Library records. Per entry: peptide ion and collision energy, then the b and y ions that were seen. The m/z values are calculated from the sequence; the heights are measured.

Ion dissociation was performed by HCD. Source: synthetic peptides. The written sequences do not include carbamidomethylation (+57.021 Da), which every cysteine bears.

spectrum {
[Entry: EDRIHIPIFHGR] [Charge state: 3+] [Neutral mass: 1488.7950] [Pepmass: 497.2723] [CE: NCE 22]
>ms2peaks
* 175.119:2.5 (y1)
* 232.140:0.8 (y2)
* 258.638:0.6 (y4 2+)
* 326.164:16.7 (b5 2+)
* 363.706:100.0 (y6 2+)
* 369.199:4.9 (y3)
* 382.706:32.4 (b6 2+)
* 420.248:7.4 (y7 2+)
* 431.233:5.1 (b7 2+)
* 487.775:9.7 (b8 2+)
* 488.777:4.2 (y8 2+)
* 516.268:14.8 (y4)
* 561.309:0.9 (b9 2+)
* 629.352:5.6 (y5)
* 651.321:27.6 (b5)
* 726.405:51.3 (y6)
* 764.405:46.6 (b6)
}

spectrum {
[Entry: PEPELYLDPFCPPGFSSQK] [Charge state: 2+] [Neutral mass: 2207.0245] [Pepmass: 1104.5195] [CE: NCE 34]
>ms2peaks
* 147.113:3.0 (y1)
* 227.103:68.5 (b2)
* 275.171:2.0 (y2)
* 324.155:4.0 (b3)
* 362.203:4.2 (y3)
* 449.235:8.6 (y4)
* 453.198:13.9 (b4)
* 566.282:9.4 (b5)
* 596.304:4.6 (y5)
* 626.295:1.4 (y11 2+)
* 653.325:7.0 (y6)
* 729.345:8.0 (b6)
* 750.378:17.4 (y7)
* 842.429:3.3 (b7)
* 847.431:100.0 (y8)
* 957.456:6.3 (b8)
* 1007.461:13.0 (y9)
* 1154.530:2.4 (y10)
* 1251.583:33.8 (y11)
* 1366.610:7.8 (y12)
* 1479.694:2.6 (y13)
}

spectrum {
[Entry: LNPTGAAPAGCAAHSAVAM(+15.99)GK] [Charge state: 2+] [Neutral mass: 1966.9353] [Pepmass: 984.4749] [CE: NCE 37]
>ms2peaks
* 204.134:19.9 (y2)
* 228.134:54.6 (b2)
* 351.170:16.1 (y3)
* 422.207:32.4 (y4)
* 521.275:8.0 (y5)
* 554.293:17.7 (b6)
* 588.268:6.1 (y12 2+)
* 592.312:7.1 (y6)
* 625.330:19.3 (b7)
* 672.313:45.3 (y14 2+)
* 679.344:27.6 (y7)
* 707.832:15.5 (y15 2+)
* 816.403:32.1 (y8)
* 870.911:8.7 (y19 2+)
* 887.440:9.8 (y9)
* 958.477:5.4 (y10)
* 1118.508:6.0 (y11)
* 1175.530:23.2 (y12)
* 1343.620:100.0 (y14)
* 1414.657:26.3 (y15)
}

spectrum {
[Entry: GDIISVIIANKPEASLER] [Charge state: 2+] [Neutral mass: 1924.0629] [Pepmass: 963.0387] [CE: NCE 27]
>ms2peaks
* 175.119:12.7 (y1)
* 286.140:36.0 (b3)
* 399.224:12.5 (b4)
* 486.256:14.3 (b5)
* 504.278:4.1 (y4)
* 522.278:3.4 (y9 2+)
* 575.315:28.4 (y5)
* 585.324:33.4 (b6)
* 614.338:12.7 (y11 2+)
* 670.880:23.9 (y12 2+)
* 698.408:34.4 (b7)
* 720.414:14.0 (y13 2+)
* 763.930:28.8 (y14 2+)
* 801.410:74.1 (y7)
* 811.492:13.6 (b8)
* 820.473:23.4 (y15 2+)
* 877.015:29.0 (y16 2+)
* 882.529:11.5 (b9)
* 929.505:21.9 (y8)
* 1043.548:57.0 (y9)
* 1114.585:100.0 (y10)
* 1227.669:84.9 (y11)
* 1340.753:67.7 (y12)
* 1439.822:15.3 (y13)
* 1526.854:36.2 (y14)
}

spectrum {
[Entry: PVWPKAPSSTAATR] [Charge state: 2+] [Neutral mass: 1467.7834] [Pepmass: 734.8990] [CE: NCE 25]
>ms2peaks
* 175.119:11.1 (y1)
* 197.128:26.4 (b2)
* 383.208:36.1 (b3)
* 495.272:16.0 (y10 2+)
* 543.799:21.1 (y11 2+)
* 636.838:91.8 (y12 2+)
* 679.393:15.7 (b6)
* 790.405:44.2 (y8)
* 861.442:24.1 (y9)
* 989.537:8.4 (y10)
* 1086.590:100.0 (y11)
}

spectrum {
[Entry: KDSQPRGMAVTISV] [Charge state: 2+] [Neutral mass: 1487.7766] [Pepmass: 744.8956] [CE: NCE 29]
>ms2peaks
* 118.086:20.7 (y1)
* 205.118:49.8 (y2)
* 244.129:9.8 (b2)
* 318.202:6.9 (y3)
* 486.240:20.6 (b9 2+)
* 535.774:31.9 (b10 2+)
* 586.298:100.0 (b11 2+)
* 642.840:66.4 (b12 2+)
* 686.356:53.4 (b13 2+)
* 900.436:7.2 (b8)
* 971.473:13.0 (b9)
* 1070.541:31.0 (b10)
* 1171.589:25.0 (b11)
* 1284.673:16.3 (b12)
}

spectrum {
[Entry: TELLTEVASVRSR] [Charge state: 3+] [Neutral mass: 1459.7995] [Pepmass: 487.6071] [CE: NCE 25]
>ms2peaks
* 175.119:0.4 (y1)
* 231.098:28.6 (b2)
* 262.151:0.1 (y2)
* 302.680:0.4 (y5 2+)
* 338.198:0.7 (y6 2+)
* 344.182:8.9 (b3)
* 387.733:2.6 (y7 2+)
* 452.254:5.4 (y8 2+)
* 457.266:1.4 (b4)
* 502.778:36.3 (y9 2+)
* 558.313:0.3 (b5)
* 559.320:43.0 (y10 2+)
* 604.353:0.3 (y5)
* 615.862:100.0 (y11 2+)
* 675.390:0.3 (y6)
* 680.383:7.1 (y12 2+)
* 774.458:0.1 (y7)
* 1004.548:0.1 (y9)
}

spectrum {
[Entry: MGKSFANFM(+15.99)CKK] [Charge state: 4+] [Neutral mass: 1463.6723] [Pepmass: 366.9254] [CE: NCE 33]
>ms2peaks
* 147.113:66.8 (y1)
* 189.069:4.6 (b2)
* 218.123:4.4 (y3 2+)
* 275.208:45.2 (y2)
* 291.641:8.8 (y4 2+)
* 317.164:6.1 (b3)
* 365.175:47.7 (y5 2+)
* 422.196:33.3 (y6 2+)
* 426.211:14.6 (y10 3+)
* 435.238:100.0 (y3)
* 440.196:4.7 (b11 3+)
* 457.715:33.8 (y7 2+)
* 531.249:15.5 (y8 2+)
* 574.765:27.7 (y9 2+)
* 582.274:62.4 (y4)
* 622.302:4.4 (b6)
* 729.342:52.0 (y5)
* 843.385:32.6 (y6)
* 914.422:42.7 (y7)
}

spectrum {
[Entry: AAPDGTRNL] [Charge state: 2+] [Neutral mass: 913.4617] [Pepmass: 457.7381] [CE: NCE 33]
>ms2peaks
* 132.102:1.1 (y1)
* 143.081:8.2 (b2)
* 240.134:0.1 (b3)
* 246.145:0.7 (y2)
* 386.701:85.8 (y7 2+)
* 402.246:2.0 (y3)
* 422.220:1.1 (y8 2+)
* 503.294:3.3 (y4)
* 560.315:70.1 (y5)
* 675.342:100.0 (y6)
* 772.395:28.3 (y7)
* 783.374:0.2 (b8)
* 843.432:0.7 (y8)
}

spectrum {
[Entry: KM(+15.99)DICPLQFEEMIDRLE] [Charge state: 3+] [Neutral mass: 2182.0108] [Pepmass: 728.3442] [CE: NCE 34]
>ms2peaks
* 148.060:22.4 (y1)
* 261.145:15.9 (y2)
* 276.138:7.6 (b2)
* 323.182:1.9 (y5 2+)
* 332.643:21.0 (b5 2+)
* 381.170:20.4 (b6 2+)
* 391.165:4.6 (b3)
* 417.246:29.1 (y3)
* 437.712:8.6 (b7 2+)
* 501.741:7.7 (b8 2+)
* 504.249:19.7 (b4)
* 532.273:45.3 (y4)
* 575.275:9.3 (b9 2+)
* 591.279:0.9 (y9 2+)
* 639.797:2.3 (b10 2+)
* 645.357:49.0 (y5)
* 664.279:100.0 (b5)
* 704.318:1.9 (b11 2+)
* 760.377:3.0 (y12 2+)
* 761.332:2.6 (b6)
* 776.397:45.3 (y6)
* 874.416:26.0 (b7)
* 905.440:43.2 (y7)
* 961.944:3.9 (b15 2+)
* 1002.475:17.4 (b8)
* 1018.486:1.2 (b16 2+)
* 1034.482:29.5 (y8)
* 1149.543:2.9 (b9)
* 1181.551:35.6 (y9)
* 1278.586:1.0 (b10)
* 1309.609:7.7 (y10)
}